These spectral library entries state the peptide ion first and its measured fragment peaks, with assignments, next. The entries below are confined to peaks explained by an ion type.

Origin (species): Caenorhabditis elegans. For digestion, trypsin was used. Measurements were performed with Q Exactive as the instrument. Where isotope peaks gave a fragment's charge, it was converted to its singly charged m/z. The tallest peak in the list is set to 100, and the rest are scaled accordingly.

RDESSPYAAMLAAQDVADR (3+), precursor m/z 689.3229
- 159.0775;3 (internal AD-CO)
- 175.1189;35 (y1)
- 187.0709;5 (internal AD)
- 245.1309;3 (internal ML)
- 261.1241;5 (internal PY)
- 336.6514;6 (b6++)
- 361.1817;8 (y3)
- 418.1805;9 (b7++)
- 460.2525;18 (y4)
- 489.2185;41 (b9++)
- 554.7382;8 (b10++)
- 703.3364;10 (y6)
- 774.3748;57 (y7)
- 835.3558;13 (b7)
- 845.4080;79 (y8)
- 906.3942;72 (b8)
- 958.4868;28 (y9)
- 977.4297;100 (b9)
- 1108.4716;51 (b10)
Match probability: 0.99

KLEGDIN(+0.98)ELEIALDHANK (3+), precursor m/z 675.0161
- 147.1129;16 (y1)
- 215.1398;8 (internal LE-CO)
- 242.1863;5 (b2)
- 243.1345;31 (internal LE)
- 353.2208;6 (b3-H2O)
- 384.7067;6 (y7++)
- 469.2562;16 (y4)
- 543.2845;8 (b5)
- 584.2818;15 (y5)
- 656.3600;11 (b6)
- 697.3583;27 (y6)
- 732.3765;10 (y13-NH3++)
- 768.4010;100 (y7)
- 881.4833;44 (y8)
- 900.4306;63 (b8)
- 1010.5216;14 (y9)
- 1013.5099;10 (b9)
- 1123.6167;7 (y10)
- 1142.5642;62 (b10)
Match probability: 0.95